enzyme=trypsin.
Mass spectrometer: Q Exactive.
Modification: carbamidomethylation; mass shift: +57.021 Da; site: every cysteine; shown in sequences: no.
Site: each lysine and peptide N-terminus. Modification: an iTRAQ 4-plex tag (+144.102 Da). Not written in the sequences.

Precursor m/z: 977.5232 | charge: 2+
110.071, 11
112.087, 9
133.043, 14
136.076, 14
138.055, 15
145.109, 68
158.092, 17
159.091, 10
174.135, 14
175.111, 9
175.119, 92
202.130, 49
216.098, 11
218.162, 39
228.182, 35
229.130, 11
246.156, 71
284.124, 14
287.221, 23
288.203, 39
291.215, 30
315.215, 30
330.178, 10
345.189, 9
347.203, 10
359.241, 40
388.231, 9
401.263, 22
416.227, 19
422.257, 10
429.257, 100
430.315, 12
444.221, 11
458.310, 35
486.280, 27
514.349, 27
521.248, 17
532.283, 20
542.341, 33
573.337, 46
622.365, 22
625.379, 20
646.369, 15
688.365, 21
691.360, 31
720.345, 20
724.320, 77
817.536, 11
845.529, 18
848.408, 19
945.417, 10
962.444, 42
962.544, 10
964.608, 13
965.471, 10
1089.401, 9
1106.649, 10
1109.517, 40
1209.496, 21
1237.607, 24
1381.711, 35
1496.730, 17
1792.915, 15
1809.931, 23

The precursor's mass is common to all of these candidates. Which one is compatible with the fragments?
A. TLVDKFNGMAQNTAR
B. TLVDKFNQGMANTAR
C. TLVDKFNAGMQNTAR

Option: B; peptide: TLVDKFNQGMANTAR. Looking at matched b and y ions, we get 14 for A, 17 for B and 15 for C.

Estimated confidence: 99%
Peak labels:
- 175.12: y1
- 347.20: y3
- 532.28: y5
- 720.35: y7
- 848.41: y8
- 962.44: y9
- 1109.52: y10
- 1381.71: y11
- 691.36: y11 2+
- 1496.73: y12
- 246.16: b1
- 359.24: b2
- 458.31: b3
- 573.34: b4
- 845.53: b5
- 1106.65: b7
- 646.37: b9 2+
- 158.09: y1-NH3
- 229.13: y2-NH3
- 330.18: y3-NH3
- 444.22: y4-NH3
- 945.42: y9-NH3
- 218.16: a1
- 430.32: a3
- 817.54: a5
- 216.10: int(NT)
- 388.23: int(DK)
- 112.09: immonium R-NH3
- 145.11: intact tag